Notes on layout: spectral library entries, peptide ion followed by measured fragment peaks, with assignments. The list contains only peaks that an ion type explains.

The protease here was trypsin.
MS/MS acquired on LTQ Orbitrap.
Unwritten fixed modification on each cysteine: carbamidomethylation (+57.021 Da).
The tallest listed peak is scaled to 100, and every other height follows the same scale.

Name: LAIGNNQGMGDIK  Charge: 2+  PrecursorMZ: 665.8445
129.101[7] y1-H2O
130.085[6] y1-NH3
147.113[13] y1
157.134[30] a2
171.112[4] int(IG)
185.129[43] b2
260.196[27] y2
356.191[3] int(AIGN)
414.171[7] int(GNNQ)
432.245[19] y4
563.286[8] y5
565.270[5] y11-NH3(2+)
620.307[47] y6
730.354[4] y7-H2O
731.336[15] y7-NH3
748.369[11] y7
845.382[6] y8-NH3
862.416[21] y8
959.415[7] y9-NH3
1016.459[22] y10-NH3
1033.473[100] y10
1129.525[5] y11-NH3
1146.546[26] y11
Posterior probability: 99%

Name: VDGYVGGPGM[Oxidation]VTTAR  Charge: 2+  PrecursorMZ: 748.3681
136.076[29] imm. Y
175.121[14] y1
215.106[17] b2
272.125[33] b3
336.124[25] int(DGY)
435.190[24] b4
848.446[23] y8
898.479[100] y10-CH4SO
905.463[46] y9
962.480[100] y10
1061.531[32] y11
Posterior probability: 85%
Close rivals: VDGYVGGP[Oxidation]GMVTTAR (10%)

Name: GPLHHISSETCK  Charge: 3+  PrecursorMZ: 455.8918
110.072[70] imm. H
127.086[52] a2
129.102[49] y1-H2O
130.086[16] y1-NH3
133.044[19] imm. C(cam)
147.114[23] y1
155.082[35] b2
223.156[32] int(LH-CO)
251.151[52] int(LH)
307.142[26] y2
388.210[21] int(LHH)
408.194[38] y3
450.225[26] precursor-NH3(3+)
481.228[36] y8(2+)
542.290[54] b5
606.269[25] y5-H2O
624.272[40] y5
711.307[100] y6
824.386[39] y7
961.432[40] y8
Posterior probability: 99%

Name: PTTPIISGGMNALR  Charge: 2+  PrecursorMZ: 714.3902
171.113[10] a2
175.119[7] y1
181.098[28] b2-H2O
183.149[21] int(PI-CO)
199.108[12] b2
211.144[18] int(PI)
282.145[27] b3-H2O
294.184[6] int(TPI-H2O)
300.154[5] b3
312.193[7] int(TPI)
324.231[4] int(PII)
564.810[6] y11(2+)
606.329[9] y12-H2O(2+)
661.347[7] y6
718.367[23] y7
805.399[71] y8
918.485[56] y9
1031.577[15] y10
1111.604[5] y11-NH3
1128.625[100] y11
1229.651[14] y12
1330.732[8] y13
Posterior probability: 99%

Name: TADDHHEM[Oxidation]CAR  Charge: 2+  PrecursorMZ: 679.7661
110.072[40] imm. H
145.098[25] a2
173.094[17] b2
175.121[38] y1
246.158[18] y2
378.170[31] y6-CH4SO(2+)
389.157[16] y3-NH3
406.191[19] y3
410.173[23] y6(2+)
478.697[40] y7(2+)
489.230[55] y4-CH4SO
504.212[16] y8-CH4SO(2+)
504.716[17] y8-CH4SO(2+) 13C
522.207[16] b5-H2O
536.209[19] y8(2+)
553.227[23] y4
618.269[100] y5-CH4SO
670.769[31] precursor-H2O(2+)
677.272[27] b6
682.264[49] y5
778.314[11] a7
806.317[16] b7
819.321[54] y6
892.396[27] y7-CH4SO
956.405[12] y7
Posterior probability: 99%